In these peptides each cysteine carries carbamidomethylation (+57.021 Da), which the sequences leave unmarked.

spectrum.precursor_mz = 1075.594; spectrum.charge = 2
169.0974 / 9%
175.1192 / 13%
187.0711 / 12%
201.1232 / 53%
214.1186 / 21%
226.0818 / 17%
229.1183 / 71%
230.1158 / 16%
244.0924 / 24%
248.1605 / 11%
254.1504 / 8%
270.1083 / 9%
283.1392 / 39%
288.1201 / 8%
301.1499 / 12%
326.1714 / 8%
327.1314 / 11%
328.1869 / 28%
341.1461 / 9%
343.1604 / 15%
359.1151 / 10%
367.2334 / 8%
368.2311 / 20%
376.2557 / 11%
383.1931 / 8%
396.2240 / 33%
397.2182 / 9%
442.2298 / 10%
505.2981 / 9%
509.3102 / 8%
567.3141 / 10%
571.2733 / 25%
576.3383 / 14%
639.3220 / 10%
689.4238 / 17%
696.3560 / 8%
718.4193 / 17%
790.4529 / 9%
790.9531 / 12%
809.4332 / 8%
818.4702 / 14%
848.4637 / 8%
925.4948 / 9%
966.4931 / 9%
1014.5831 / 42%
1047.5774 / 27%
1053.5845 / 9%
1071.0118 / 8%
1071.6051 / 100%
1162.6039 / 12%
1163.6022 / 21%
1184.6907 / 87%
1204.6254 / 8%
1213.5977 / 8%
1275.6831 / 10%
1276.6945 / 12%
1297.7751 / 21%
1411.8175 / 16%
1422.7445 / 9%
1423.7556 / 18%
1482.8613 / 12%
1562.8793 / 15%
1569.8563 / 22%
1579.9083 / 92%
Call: DLVNEPANILGPVELAEKTK (high)
Modified residues: none; Calculated mass: 2149.1630 Da; Explained intensity: 71%; Bonds covered: 16 of 19; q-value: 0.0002; Residues whose order the peaks leave open: D1-L2, P12-V13, T19-K20
Ions assigned:
169.0974 / 9% "internal PA"
175.1192 / 13% "?"
187.0711 / 12% "?"
201.1232 / 53% "a(2)"
214.1186 / 21% "internal VN"
226.0818 / 17% "internal NE-H2O"
229.1183 / 71% "b(2)"
230.1158 / 16% "?"
244.0924 / 24% "internal NE"
248.1605 / 11% "y(2)"
254.1504 / 8% "internal GPV"
270.1083 / 9% "?"
283.1392 / 39% "internal PAN"
288.1201 / 8% "?"
301.1499 / 12% "?"
326.1714 / 8% "internal PVE"
327.1314 / 11% "?"
328.1869 / 28% "b(3)"
341.1461 / 9% "internal NEP"
343.1604 / 15% "internal VNE"
359.1151 / 10% "?"
367.2334 / 8% "internal LGPV"
368.2311 / 20% "?"
376.2557 / 11% "y(3)"
383.1931 / 8% "internal GPVE"
396.2240 / 33% "internal PANI"
397.2182 / 9% "?"
442.2298 / 10% "b(4)"
505.2981 / 9% "y(4)"
509.3102 / 8% "internal PANIL"
567.3141 / 10% "?"
571.2733 / 25% "b(5)"
576.3383 / 14% "y(5)"
639.3220 / 10% "?"
689.4238 / 17% "y(6)"
696.3560 / 8% "?"
718.4193 / 17% "?"
790.4529 / 9% "y(15)^2"
790.9531 / 12% "y(15)^2 M+1"
809.4332 / 8% "?"
818.4702 / 14% "y(7)"
848.4637 / 8% "?"
925.4948 / 9% "?"
966.4931 / 9% "b(9)"
1014.5831 / 42% "y(9)"
1047.5774 / 27% "?"
1053.5845 / 9% "?"
1071.0118 / 8% "?"
1071.6051 / 100% "y(10)"
1162.6039 / 12% "?"
1163.6022 / 21% "?"
1184.6907 / 87% "y(11)"
1204.6254 / 8% "?"
1213.5977 / 8% "?"
1275.6831 / 10% "?"
1276.6945 / 12% "?"
1297.7751 / 21% "y(12)"
1411.8175 / 16% "y(13)"
1422.7445 / 9% "?"
1423.7556 / 18% "?"
1482.8613 / 12% "y(14)"
1562.8793 / 15% "y(15)-NH3"
1569.8563 / 22% "?"
1579.9083 / 92% "y(15)"
Probably co-isolated: GETQALVVATLGTGEDEQFIDSLEGTKKER (3+, m/z 1074.54): y(1) 175.1192, b(2) 187.0711, b(3) 288.1201, y(6) 718.4193, y(9) 1047.5774, y(10) 1162.6039

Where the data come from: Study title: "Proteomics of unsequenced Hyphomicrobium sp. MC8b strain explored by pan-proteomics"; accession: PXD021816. The sample was prepared from Hyphomicrobium sp. MC8b. Enzyme: trypsin. Mass spectrometer used: Q Exactive HF.